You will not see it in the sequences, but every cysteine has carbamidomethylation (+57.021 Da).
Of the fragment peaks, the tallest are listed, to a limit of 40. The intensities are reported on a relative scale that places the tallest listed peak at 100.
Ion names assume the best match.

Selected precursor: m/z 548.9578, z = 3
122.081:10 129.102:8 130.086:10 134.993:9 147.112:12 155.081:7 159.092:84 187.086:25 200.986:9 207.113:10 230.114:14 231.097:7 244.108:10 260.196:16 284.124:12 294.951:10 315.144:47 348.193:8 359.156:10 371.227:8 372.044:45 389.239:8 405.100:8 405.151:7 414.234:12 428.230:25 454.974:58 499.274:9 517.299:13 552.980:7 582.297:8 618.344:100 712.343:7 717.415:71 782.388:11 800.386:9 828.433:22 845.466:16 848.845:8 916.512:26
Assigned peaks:
147.112  y1 +K
260.196  y2 +L
389.239  y3 +E
517.299  y4 +Q
618.344  y5 +T
717.415  y6 +V
845.466  y7 +Q
916.512  y8 +A
315.144  b3 +AGW
428.230  b4 +L
499.274  b5 +A
800.386  b8 +TEA
129.102  y1-H2O
130.086  y1-NH3
371.227  y3-H2O
828.433  y7-NH3
414.234  y7-H2O(2+)
582.297  b6-H2O
782.388  b8-H2O
230.114  TQ internal
231.097  TE internal
244.108  GW internal
359.156  TQE internal
159.092  imm W
Match: AGWLATEAQVTQELK
Est. probability: 99%
Modified residues: none
Molecular formula: C73H117N19O24
Calculated mass: 1643.8519 Da
Precursor error: -0.2 ppm
Cleavages seen: 11 of 14
Protein: Speckle targeted PIP5K1A-regulated poly(A) polymerase (TUT1, Q9H6E5)
Residues: 801-815
Protein's organism: Homo sapiens
Order not fixed by the main ion series: A1-W3, T6-E7

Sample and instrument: The specimen is from Homo sapiens. Protease used: trypsin. Fragmentation mode: HCD.